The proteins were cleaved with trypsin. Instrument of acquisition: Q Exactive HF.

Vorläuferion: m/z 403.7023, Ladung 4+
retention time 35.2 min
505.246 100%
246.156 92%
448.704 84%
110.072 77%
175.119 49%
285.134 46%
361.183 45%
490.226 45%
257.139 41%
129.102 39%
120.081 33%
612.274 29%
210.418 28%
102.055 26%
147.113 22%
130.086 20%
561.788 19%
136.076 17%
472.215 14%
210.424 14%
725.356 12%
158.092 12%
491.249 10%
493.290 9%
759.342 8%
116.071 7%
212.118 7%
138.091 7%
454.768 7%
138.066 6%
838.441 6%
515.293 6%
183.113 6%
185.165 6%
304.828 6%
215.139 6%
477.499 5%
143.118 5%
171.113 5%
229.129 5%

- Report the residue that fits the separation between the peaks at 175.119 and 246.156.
  The match is alanine (A): gap 71.037, residue mass 71.037.

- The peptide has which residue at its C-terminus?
  Arginine, symbol R.

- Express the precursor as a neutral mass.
  The expression (m/z − 1.00728) × 4 evaluates to 1610.780 Da.

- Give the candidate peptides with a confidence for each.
  HFPNREDLLEDAR
Probability: 0.99

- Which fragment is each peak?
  {"y1": 175.119, "y2": 246.156, "y3": 361.183, "y4": 490.226, "b2": 285.134, "b7²⁺": 448.704, "b8²⁺": 505.246, "b9²⁺": 561.788, "y1-NH3": 158.092, "y2-NH3": 229.129, "y4-H2O": 472.215, "a2": 257.139, "internal PNRED": 612.274, "internal PNREDL": 725.356, "immonium E": 102.055, "immonium H": 110.072, "immonium F": 120.081}